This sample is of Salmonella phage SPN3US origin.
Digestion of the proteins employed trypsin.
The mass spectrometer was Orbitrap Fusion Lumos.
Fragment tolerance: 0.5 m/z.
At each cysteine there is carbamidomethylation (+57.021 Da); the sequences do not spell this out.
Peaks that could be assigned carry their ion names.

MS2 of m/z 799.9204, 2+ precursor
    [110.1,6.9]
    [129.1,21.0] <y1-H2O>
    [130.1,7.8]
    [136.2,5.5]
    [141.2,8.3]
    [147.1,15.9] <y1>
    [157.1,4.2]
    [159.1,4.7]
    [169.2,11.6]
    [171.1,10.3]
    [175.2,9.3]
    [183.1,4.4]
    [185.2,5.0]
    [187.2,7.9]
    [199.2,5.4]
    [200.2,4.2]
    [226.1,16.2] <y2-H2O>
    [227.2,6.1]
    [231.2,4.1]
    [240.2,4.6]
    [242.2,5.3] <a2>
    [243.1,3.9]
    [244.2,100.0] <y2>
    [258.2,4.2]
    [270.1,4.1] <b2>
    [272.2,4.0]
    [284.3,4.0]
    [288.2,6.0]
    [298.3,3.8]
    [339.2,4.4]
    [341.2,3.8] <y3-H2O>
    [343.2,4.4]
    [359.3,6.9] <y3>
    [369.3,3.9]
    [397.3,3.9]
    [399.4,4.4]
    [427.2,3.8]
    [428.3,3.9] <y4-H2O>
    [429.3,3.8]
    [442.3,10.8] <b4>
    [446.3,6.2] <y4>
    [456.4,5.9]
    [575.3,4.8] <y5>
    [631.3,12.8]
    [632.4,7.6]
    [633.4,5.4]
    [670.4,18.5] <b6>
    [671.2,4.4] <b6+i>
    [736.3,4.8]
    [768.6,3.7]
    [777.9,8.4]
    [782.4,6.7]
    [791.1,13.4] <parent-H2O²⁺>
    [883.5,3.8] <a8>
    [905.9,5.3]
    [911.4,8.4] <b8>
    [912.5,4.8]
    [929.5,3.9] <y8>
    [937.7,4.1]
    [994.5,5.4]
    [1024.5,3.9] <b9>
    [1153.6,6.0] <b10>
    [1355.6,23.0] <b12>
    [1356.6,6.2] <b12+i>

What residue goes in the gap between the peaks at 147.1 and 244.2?
Measured gap 97.1 versus residue mass 97.1: a match to proline (P).

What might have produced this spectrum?
LRGDLDQLIESDPK, near certain

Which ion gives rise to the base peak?
The peak at m/z 244.2 is the ion y2, which here means the last 2 residues (PK), charge 1+.

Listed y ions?
y1, y2, y3, y4, y5 and y8.

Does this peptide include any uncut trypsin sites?
1 skipped, after R2.

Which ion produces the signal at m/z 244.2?
For m/z 244.2, the assignment is y2: the last 2 residues (PK), charge 1+.